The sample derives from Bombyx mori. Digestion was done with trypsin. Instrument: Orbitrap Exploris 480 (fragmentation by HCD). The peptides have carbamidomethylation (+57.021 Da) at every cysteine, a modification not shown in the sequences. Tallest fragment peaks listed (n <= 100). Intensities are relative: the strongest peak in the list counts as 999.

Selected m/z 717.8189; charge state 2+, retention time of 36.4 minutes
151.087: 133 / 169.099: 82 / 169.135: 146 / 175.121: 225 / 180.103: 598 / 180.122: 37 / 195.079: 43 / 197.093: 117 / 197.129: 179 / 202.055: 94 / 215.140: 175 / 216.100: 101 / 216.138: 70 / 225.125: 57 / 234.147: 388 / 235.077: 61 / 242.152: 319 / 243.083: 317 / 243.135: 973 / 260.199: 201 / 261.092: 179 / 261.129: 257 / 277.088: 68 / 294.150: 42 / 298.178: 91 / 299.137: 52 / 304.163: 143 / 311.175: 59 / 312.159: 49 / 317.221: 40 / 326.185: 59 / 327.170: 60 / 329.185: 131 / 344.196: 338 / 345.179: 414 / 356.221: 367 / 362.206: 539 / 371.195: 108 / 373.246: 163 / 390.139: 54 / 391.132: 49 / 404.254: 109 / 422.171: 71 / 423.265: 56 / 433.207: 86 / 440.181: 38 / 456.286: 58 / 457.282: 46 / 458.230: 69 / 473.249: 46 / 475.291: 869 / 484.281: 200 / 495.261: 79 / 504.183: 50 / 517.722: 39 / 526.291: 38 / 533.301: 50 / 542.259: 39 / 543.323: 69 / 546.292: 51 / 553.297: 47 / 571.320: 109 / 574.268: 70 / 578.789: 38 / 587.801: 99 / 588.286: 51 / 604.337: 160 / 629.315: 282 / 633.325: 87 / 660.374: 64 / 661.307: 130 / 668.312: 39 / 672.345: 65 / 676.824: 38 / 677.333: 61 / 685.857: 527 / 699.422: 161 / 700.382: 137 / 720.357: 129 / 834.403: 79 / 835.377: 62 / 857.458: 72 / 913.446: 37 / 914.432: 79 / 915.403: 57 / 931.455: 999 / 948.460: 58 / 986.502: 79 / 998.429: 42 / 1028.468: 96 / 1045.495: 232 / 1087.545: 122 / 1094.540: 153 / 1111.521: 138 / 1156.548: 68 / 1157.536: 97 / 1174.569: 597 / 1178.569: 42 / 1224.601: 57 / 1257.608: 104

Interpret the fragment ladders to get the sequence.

The precursor's neutral mass is 1433.623 Da, given m/z 717.8189 and charge 2+.

y series | from C-terminus | start H2O + H+ (19.018):
y1 175.121: +156.103 = R
y2 304.163: +129.042 = E
y3 433.207: +129.044 = E
y4 546.292: +113.085 = L/I
y5 633.325: +87.033 = S
y6 720.357: +87.032 = S
y7 834.403: +114.046 = N
y8 931.455: +97.052 = P
y9 1045.495: +114.040 = N
MH+ minus the last y ion: 389.14 = a gap that this step does not resolve

b-ion series, N-terminus onward, starting at 1.007 (a proton):
b2 261.092: +260.085 = possibly E + M (order not shown)
b3 390.139: +129.047 = E
b4 504.183: +114.044 = N

Together the steps give [260.085]ENPNSSLEER, with each open stretch written as its mass. Leu and Ile weigh the same, so both are written L.

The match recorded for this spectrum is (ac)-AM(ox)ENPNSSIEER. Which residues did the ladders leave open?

(ac)-AM(ox) accounts for the 260.085 gap (calc. 260.083).
The peptide's calculated mass is 1433.609 Da.

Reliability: probable, 90%
Annotated peaks: 175.121 y1; 197.093 b2-CH4SO; 243.083 b2-H2O; 261.092 b2; 304.163 y2; 390.139 b3; 433.207 y3; 440.181 b4-CH4SO; 504.183 b4; 546.292 y4; 633.325 y5; 720.357 y6; 834.403 y7; 913.446 y8-H2O; 914.432 y8-NH3; 931.455 y8; 1028.468 y9-NH3; 1045.495 y9